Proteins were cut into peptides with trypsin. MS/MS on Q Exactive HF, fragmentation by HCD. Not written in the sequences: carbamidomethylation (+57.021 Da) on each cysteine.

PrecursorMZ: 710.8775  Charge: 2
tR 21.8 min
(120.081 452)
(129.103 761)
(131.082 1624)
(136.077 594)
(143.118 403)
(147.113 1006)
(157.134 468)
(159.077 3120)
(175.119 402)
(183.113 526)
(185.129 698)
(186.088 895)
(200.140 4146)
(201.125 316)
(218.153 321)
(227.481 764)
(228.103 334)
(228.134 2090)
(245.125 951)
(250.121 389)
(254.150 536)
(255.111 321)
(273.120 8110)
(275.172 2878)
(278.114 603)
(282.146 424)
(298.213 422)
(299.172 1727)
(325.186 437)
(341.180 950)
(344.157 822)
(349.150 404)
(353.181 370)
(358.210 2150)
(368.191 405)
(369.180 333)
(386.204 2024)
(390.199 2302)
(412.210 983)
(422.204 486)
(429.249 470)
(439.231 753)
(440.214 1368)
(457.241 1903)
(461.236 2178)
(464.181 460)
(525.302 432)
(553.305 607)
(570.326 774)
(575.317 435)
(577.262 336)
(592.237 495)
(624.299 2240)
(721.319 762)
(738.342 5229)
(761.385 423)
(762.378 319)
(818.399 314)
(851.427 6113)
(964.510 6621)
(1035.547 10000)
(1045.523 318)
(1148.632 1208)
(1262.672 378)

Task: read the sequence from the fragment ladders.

Converting the precursor at m/z 710.8775 (2+) to neutral mass gives 1419.740 Da.

Stepping through the y ions from the C-terminus, beginning from water plus a proton (19.018):
y1 147.113: +128.095 = K
y2 218.153: +71.040 = A
y3 275.172: +57.019 = G
y4 390.199: +115.027 = D
y5 461.236: +71.037 = A
y6 624.299: +163.063 = Y
y7 738.342: +114.043 = N
y8 851.427: +113.085 = L/I
y9 964.510: +113.083 = L/I
y10 1035.547: +71.037 = A
y11 1148.632: +113.085 = L/I
y12 1262.672: +114.040 = N
Beyond the last y ion, up to the whole peptide (MH+): 158.08 = a gap that could be A + S, or G + T

b-ion series, N-terminus onward, starting at 1.007 (a proton):
b2 159.077: +158.070 = a gap that could be A + S, or G + T
b3 273.120: +114.043 = N
b4 386.204: +113.084 = L/I
b5 457.241: +71.037 = A
b6 570.326: +113.085 = L/I

Sequence with mass gaps: {158.070}NLALLNYADGAK. Any L could be I.

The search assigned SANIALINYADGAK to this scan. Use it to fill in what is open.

SA weighs 158.069, for the gap of 158.070.
Its calculated mass is 1419.736 Da, and the precursor gives 1419.740.

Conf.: secure
Peak identities: y1 at 147.113 | y2 at 218.153 | y3 at 275.172 | y4 at 390.199 | y5 at 461.236 | y6 at 624.299 | y7 at 738.342 | y8 at 851.427 | y9 at 964.510 | y10 at 1035.547 | y11 at 1148.632 | y12 at 1262.672 | b2 at 159.077 | b3 at 273.120 | b4 at 386.204 | b5 at 457.241 | b6 at 570.326 | y1-18 at 129.103 | y2-18 at 200.140 | y2-17 at 201.125 | y7-17 at 721.319 | b3-18 at 255.111 | b4-18 at 368.191 | b4-17 at 369.180 | b5-18 at 439.231 | b5-17 at 440.214 | a2 at 131.082 | a3 at 245.125 | a4 at 358.210 | a5 at 429.249 | int(IA-28) at 157.134 | int(IA) at 185.129 | int(AN) at 186.088 | int(NI) at 228.134 | int(NY-28) at 250.121 | int(NY) at 278.114 | int(IAL) at 298.213 | int(ANI) at 299.172 | int(NYA) at 349.150 | int(NYAD) at 464.181 | immonium Y at 136.077